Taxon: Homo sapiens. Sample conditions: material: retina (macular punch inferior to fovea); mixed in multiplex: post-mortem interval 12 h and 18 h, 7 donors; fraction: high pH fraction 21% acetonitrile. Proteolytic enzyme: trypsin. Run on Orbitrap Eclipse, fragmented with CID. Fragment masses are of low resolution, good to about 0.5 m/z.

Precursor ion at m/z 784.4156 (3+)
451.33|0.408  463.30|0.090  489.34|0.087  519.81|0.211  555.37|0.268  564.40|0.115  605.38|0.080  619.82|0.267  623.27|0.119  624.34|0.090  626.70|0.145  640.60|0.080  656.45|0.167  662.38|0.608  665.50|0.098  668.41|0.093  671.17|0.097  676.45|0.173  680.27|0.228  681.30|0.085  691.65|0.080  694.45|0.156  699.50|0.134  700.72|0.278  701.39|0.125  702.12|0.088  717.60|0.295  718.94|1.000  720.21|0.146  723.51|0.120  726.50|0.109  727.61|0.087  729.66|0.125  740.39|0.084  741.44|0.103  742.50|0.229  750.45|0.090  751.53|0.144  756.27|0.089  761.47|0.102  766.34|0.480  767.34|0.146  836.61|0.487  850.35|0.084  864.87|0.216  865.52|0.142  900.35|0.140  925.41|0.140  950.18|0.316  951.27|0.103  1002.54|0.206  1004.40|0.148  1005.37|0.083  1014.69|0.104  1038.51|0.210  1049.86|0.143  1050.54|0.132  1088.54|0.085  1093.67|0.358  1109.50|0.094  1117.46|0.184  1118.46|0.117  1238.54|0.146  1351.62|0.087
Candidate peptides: {"(tmtpro)-LAPITSDPTEATAVGAVEASF": 0.90}
Modifications: a TMTpro tag on the N-terminus
Chemical formula: C98[13C]7H168N22[15N]2O36
Precursor error: +0.9 ppm
Cleavages seen: 10 of 20
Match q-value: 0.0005
Termini: one end was not made by the enzyme
Peaks accounted for:
623.27  y6
680.27  y7
850.35  y9
489.34  b2
699.50  b4
1002.54  b7
665.50  b10++
751.53  b12++
836.61  b14++
864.87  b15++
950.18  b17++
1014.69  b18++
1093.67  b20++
605.38  y6-H2O
662.38  y7-H2O
681.30  y7 iso1